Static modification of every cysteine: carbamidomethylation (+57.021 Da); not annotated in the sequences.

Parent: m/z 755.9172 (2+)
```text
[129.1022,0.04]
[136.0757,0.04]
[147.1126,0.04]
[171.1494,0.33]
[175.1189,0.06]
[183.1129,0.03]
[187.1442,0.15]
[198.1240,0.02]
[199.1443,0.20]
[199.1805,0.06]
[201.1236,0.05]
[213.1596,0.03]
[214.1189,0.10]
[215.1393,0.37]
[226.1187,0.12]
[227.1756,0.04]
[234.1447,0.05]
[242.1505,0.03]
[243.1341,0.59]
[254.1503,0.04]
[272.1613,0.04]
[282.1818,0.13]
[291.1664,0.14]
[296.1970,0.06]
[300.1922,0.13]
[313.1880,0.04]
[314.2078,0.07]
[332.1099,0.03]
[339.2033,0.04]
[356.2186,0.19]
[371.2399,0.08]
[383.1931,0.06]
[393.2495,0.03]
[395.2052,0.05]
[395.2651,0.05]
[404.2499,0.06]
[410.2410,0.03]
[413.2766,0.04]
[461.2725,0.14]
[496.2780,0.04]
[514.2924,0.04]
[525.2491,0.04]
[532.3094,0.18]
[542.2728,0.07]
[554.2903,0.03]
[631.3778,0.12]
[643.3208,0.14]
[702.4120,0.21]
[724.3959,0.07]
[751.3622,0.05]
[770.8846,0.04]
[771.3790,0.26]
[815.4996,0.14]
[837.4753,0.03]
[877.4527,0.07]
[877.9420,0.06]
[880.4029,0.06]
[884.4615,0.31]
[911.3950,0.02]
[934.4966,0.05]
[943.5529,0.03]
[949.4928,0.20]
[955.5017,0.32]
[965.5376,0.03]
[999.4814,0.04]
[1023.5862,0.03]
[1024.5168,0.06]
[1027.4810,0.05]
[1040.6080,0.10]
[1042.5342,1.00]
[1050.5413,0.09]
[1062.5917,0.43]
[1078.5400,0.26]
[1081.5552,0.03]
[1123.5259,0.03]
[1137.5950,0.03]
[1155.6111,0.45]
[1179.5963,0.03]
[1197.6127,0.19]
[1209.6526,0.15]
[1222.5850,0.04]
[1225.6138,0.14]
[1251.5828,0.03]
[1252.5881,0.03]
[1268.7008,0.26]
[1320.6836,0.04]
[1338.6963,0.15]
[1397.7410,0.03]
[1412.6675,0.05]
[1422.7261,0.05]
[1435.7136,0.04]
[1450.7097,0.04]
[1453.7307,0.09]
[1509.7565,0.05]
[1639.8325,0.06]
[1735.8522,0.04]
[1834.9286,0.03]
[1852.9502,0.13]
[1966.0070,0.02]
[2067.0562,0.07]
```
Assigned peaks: y1 +R (175.12), y3 +GY (395.21), y4 +F (542.27), y5 +T (643.32), y6 +Q (771.38), y7 +L (884.46), y8 +A (955.50), y9 +S (1042.53), y10 +L (1155.61), y11 +L (1268.70), y12 +E (1397.74), b2 +LE (243.13), b3 +L (356.22), y4-17 (525.25), y9-18 (1024.52), a2 (215.14), int(LSA-18) (254.15), int(LSA) (272.16), int(LLS-18) (296.20), int(ALQ) (313.19), int(LLS) (314.21), Y immonium (136.08)
Candidates, best first:
#1 LELLSALQTFGYR	0.99
Mods: none; Theoretical neutral mass: 1509.8191 Da; Intensity explained: 42%; Measured neutral mass: 1509.820 Da; Stretches of unproven order: G11-Y12

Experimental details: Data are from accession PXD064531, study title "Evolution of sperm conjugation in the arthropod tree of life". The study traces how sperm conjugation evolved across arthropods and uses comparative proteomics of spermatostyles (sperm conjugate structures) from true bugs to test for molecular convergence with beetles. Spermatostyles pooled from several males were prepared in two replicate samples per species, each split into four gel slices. Protease used: trypsin. The data come from Orbitrap Fusion Lumos.